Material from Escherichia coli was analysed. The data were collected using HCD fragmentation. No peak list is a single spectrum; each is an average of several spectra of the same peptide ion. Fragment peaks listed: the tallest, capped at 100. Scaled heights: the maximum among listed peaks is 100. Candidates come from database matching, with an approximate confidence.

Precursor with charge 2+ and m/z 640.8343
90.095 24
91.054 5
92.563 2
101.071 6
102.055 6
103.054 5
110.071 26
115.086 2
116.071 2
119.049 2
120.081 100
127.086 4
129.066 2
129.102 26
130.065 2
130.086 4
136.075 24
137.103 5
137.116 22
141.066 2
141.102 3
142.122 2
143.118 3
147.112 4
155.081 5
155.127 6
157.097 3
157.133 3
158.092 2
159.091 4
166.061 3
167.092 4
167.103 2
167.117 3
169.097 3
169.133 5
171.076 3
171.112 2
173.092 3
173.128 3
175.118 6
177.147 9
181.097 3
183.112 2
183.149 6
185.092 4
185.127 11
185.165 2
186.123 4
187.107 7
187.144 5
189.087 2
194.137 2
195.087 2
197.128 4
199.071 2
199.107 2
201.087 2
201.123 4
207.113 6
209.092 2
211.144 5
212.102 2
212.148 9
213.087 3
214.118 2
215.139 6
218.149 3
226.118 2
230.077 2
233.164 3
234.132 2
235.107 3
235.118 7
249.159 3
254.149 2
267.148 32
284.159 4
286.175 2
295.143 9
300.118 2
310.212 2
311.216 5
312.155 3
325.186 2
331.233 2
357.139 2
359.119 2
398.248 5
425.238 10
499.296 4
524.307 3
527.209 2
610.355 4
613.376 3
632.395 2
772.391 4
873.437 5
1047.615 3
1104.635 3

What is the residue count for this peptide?
Residues: 12.

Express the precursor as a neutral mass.
From (m/z − 1.00728) × 2 we get 1279.654 Da.

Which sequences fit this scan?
{"FFITGTDTSVGK[Label:13C(6)15N(2)]": "99%"}

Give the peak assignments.
  155.127 y1 +K[Label:13C(6)15N(2)]
  212.148 y2 +G
  311.216 y3 +V
  398.248 y4 +S
  499.296 y5 +T
  772.391 y8 +GTD
  873.437 y9 +T
  295.143 b2 +FF
  137.116 y1-18
  194.137 y2-18
  267.148 a2
  120.081 imm. F